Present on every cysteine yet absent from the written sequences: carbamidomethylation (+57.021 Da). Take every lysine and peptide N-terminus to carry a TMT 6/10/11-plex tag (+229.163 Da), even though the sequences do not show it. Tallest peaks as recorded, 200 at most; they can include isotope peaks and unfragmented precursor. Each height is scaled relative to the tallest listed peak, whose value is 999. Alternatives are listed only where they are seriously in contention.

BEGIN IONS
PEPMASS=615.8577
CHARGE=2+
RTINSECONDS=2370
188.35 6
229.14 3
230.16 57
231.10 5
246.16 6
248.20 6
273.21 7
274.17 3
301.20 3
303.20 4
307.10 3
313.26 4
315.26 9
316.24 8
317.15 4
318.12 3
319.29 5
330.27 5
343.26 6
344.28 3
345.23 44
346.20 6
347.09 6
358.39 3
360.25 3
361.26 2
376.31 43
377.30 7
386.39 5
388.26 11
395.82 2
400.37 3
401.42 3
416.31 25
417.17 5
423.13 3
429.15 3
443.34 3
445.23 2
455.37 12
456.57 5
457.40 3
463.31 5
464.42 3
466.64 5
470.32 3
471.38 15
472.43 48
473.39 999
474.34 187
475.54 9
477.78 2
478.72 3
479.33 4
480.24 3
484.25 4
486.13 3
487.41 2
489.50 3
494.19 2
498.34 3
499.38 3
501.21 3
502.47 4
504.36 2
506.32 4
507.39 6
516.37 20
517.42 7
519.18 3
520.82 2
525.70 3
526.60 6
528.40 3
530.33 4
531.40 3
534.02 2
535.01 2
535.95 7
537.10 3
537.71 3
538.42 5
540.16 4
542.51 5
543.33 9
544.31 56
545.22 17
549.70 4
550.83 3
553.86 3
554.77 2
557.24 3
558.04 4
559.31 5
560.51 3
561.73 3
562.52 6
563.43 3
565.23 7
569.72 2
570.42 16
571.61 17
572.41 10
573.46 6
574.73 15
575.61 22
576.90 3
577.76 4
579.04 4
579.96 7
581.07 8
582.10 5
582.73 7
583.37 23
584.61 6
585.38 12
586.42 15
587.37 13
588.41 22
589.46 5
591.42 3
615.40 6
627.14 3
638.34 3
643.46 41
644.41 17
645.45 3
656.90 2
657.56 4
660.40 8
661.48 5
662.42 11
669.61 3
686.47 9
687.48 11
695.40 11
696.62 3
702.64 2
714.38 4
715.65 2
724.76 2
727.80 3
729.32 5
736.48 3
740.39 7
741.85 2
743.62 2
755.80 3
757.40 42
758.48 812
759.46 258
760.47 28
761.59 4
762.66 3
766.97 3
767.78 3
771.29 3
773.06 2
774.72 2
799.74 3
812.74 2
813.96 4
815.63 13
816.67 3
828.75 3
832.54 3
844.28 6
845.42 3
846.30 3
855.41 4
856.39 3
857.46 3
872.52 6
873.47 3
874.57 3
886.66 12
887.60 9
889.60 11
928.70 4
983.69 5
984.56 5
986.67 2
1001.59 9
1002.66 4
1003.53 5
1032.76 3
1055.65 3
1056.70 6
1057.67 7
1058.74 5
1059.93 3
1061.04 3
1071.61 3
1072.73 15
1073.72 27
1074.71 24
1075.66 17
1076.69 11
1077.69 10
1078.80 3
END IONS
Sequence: DAGAVDPK (near certain, 99%)
Modified residues: only the fixed ones; Elemental formula: C48[13C]8H93N11[15N]2O17; Calculated monoisotopic mass: 1229.7021 Da; Mass error: -1.1 ppm; Bonds covered: 7 of 7; From protein: Uncharacterized protein (PECAL_3P10550, A0A8J2SFN1); Residues: 210-217; Species: Pelagomonas calceolata; Observed mass: 1229.701 Da
Fragment ions:
b1: 345.23
y1: 376.31
y1 13C: 377.30
b2: 416.31
b2 13C: 417.17
y2: 473.39
y2 13C: 474.34
a4: 516.37
b4: 544.31
b4 13C: 545.22
y3: 588.41
y3 13C: 589.46
b5: 643.46
b5 13C: 644.41
y5: 758.48
y5 13C: 759.46

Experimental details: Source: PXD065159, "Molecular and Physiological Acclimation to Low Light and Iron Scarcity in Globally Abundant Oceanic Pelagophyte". Sample: Pelagomonas calceolata. Conditions of this sample: strain: CCMP1756; material: cells; medium: Aquil synthetic seawater; mixed conditions: iron replete, deplete and resupply at high and low light, day and night, plus pooled reference; fraction: 10. Proteolytic enzyme: trypsin. Acquired on LTQ Orbitrap Velos with CID. Fragment tolerance: 0.5 m/z.